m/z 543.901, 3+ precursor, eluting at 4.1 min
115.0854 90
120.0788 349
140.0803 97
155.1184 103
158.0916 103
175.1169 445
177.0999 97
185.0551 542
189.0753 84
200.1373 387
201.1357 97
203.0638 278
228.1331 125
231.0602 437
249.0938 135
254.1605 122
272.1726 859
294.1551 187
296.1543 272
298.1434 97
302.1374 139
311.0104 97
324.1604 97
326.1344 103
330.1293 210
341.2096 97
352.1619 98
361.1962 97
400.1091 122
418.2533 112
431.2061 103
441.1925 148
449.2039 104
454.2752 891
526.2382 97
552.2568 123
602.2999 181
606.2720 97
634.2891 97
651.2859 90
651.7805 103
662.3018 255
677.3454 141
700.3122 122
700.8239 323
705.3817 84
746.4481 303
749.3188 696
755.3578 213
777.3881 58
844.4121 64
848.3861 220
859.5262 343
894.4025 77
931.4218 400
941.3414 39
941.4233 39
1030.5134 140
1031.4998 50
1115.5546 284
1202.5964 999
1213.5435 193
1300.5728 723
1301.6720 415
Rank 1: DDVSGFRGEDIS(ph)PR (99%)
Molecular formula: C64H101N20O28P
Bonds covered: 6 of 13
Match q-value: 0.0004
Stretches of unproven order: G5-D10, I11-S12
Fragment matches: 120.0788 is imm F, 158.0916 is y1-NH3, 175.1169 is y1, 203.0638 is a2, 231.0602 is b2, 254.1605 is y2-H2O, 272.1726 is y2, 302.1374 is a3, 330.1293 is b3, 361.1962 is internal GFR, 454.2752 is y4-H3PO4, 552.2568 is y4, 700.3122 is y12^2+, 749.3188 is y13-NH3^2+, 755.3578 is y7-H3PO4, 1115.5546 is y10-H3PO4, 1202.5964 is y11-H3PO4, 1213.5435 is y10, 1300.5728 is y11, 1301.6720 is y12-H3PO4

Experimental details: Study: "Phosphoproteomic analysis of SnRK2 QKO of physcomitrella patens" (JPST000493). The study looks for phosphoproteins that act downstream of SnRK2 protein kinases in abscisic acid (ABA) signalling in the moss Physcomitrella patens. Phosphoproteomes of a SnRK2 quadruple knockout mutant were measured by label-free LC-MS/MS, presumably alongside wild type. Sample details: organism: Physcomitrella patens. The proteins were cleaved with trypsin. Instrument of acquisition: TripleTOF 5600.